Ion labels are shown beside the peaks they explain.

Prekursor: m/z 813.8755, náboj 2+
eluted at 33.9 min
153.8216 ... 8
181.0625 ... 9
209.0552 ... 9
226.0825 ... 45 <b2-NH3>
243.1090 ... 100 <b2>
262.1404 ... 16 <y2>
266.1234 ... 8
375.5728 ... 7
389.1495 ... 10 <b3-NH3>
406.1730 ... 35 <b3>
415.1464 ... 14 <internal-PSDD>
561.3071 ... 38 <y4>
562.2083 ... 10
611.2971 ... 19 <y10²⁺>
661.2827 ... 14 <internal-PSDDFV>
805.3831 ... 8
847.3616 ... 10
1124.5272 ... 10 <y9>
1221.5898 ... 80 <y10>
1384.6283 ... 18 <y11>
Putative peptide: NQYPSDDFVWLDK
ID confidence: 0.90
Mods: none; Formula: C75H103N17O24; Theoretical neutral mass: 1625.7362 Da; Precursor mass error: +0.2 ppm

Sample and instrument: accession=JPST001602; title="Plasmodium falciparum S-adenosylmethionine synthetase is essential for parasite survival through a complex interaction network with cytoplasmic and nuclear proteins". Sample conditions: organism: Plasmodium falciparum; strain: NF54; extract: streptavidin pull-down of biotinylated proteins; method: nanoLC-MS/MS Orbitrap Exploris 480 DDA positive mode. Proteolysis: trypsin. Fragmentation: HCD.